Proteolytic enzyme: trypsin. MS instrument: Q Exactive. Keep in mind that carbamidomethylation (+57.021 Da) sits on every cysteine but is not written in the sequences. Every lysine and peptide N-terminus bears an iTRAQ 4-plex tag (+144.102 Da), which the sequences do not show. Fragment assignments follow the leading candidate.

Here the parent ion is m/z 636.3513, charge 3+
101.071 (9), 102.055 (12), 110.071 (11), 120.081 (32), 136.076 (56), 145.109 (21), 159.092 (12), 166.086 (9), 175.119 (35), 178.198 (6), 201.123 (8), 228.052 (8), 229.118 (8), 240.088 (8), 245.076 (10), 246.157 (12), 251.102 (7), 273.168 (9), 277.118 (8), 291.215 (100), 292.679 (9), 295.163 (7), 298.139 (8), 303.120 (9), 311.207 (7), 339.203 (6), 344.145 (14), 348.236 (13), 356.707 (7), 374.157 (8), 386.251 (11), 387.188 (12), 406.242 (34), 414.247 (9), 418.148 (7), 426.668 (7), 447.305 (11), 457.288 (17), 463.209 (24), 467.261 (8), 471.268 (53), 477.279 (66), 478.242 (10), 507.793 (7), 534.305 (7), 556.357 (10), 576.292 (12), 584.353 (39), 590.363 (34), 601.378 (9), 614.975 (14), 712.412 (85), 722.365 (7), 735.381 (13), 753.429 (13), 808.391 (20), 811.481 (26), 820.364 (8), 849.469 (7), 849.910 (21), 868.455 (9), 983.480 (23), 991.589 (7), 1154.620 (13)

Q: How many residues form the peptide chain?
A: Residues: 15.

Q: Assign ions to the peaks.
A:
| m/z | ion |
|---|---|
| 291.215 | y1+ |
| 406.242 | y2+ |
| 477.279 | y3+ |
| 590.363 | y4+ |
| 753.429 | y5+ |
| 868.455 | y6+ |
| 983.480 | y7+ |
| 246.157 | b1+ |
| 414.247 | b3+ |
| 471.268 | b4+ |
| 584.353 | b5+ |
| 712.412 | b6+ |
| 811.481 | b7+ |
| 1154.620 | b10+ |
| 386.251 | a3+ |
| 556.357 | a5+ |
| 201.123 | int. LN(deam)-CO |
| 229.118 | int. LN(deam) |
| 339.203 | int. PAGL |
| 344.145 | int. LN(deam)D |
| 467.261 | int. PAGLQ |
| 101.071 | Q immonium |
| 136.076 | Y immonium |
| 145.109 | tag ion |

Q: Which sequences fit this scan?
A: TPAGLQVLN(deam)DYLADK, 99%

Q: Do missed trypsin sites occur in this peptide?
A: Missed cleavages: none.

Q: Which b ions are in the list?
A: b1, b3, b4, b5, b6, b7 and b10.

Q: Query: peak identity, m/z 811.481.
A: That's b7+ at m/z 811.481, in other words the first 7 residues (TPAGLQV), charge 1+.

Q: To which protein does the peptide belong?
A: Elongation factor 1-beta (Eef1b, O70251), residues 8 to 22; number of other genes with the same peptide: 1.